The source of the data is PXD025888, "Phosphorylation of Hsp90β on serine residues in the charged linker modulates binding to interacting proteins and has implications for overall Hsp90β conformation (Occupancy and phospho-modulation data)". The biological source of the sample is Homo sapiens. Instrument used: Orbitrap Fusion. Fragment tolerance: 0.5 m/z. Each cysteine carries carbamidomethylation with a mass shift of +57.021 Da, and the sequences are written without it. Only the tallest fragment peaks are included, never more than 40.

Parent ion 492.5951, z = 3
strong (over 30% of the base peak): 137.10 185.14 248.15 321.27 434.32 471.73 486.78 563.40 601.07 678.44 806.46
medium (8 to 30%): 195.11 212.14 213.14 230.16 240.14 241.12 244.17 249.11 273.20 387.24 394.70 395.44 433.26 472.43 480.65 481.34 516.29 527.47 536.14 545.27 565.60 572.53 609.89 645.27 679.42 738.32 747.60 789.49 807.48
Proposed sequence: QEFEK(+8.01)QDELK(+8.01)R(+10.01) (prob. 99%)
PTMs: a heavy SILAC label on K5, a heavy SILAC label on K10 and a heavy SILAC label on R11; Formula: C44[13C]18H100N10[15N]8O22; Mass error: +0.6 ppm; Order not fixed by the main ion series: Q1-E2, F3-E4
Assigned peaks:
185.14,y1
230.16,a2
240.14,b2-H2O
321.27,y2
387.24,b3-H2O
394.70,y6-H2O++
434.32,y3
471.73,y7++
486.78,parent-H2O+++
516.29,b4-H2O
527.47,y8-H2O++
563.40,y4
609.89,y9++
678.44,y5
679.42,y5 isotope
806.46,y6
807.48,y6 isotope